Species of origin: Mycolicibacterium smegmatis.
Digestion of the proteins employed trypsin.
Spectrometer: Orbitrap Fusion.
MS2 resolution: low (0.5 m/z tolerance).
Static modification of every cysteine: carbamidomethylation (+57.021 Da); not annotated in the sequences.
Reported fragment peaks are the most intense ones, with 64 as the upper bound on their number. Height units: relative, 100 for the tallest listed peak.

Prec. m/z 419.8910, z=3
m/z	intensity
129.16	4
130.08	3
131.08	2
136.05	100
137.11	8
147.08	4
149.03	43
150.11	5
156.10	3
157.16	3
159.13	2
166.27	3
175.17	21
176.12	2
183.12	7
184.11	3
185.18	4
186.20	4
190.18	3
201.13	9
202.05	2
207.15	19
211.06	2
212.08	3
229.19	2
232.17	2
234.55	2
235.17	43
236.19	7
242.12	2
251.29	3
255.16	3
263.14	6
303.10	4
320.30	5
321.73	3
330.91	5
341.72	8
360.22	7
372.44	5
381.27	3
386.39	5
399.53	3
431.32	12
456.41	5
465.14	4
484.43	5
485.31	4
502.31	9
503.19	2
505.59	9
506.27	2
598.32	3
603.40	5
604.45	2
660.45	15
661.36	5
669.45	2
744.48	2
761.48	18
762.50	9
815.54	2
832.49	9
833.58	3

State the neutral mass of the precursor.
1256.651 Da, from (m/z − 1.00728) × 3.

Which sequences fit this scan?
YVYATGTAAGKR, probability 0.99

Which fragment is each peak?
136.05 is Y immonium, 157.16 is y1-18, 175.17 is y1, 235.17 is a2, 263.14 is b2, 330.91 is y7^2, 360.22 is y3, 381.27 is y8^2, 431.32 is y4, 502.31 is y5, 503.19 is y5 iso1, 598.32 is b5, 603.40 is y6, 604.45 is y6 iso1, 660.45 is y7, 661.36 is y7 iso1, 761.48 is y8, 762.50 is y8 iso1, 832.49 is y9, 833.58 is y9 iso1

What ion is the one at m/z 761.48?
Identity of m/z 761.48: y8 - the last 8 residues (TGTAAGKR), charge 1+.

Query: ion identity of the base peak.
The peak at m/z 136.05 is assigned to Y immonium, which represents the immonium ion of tyrosine.

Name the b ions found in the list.
b2 and b5.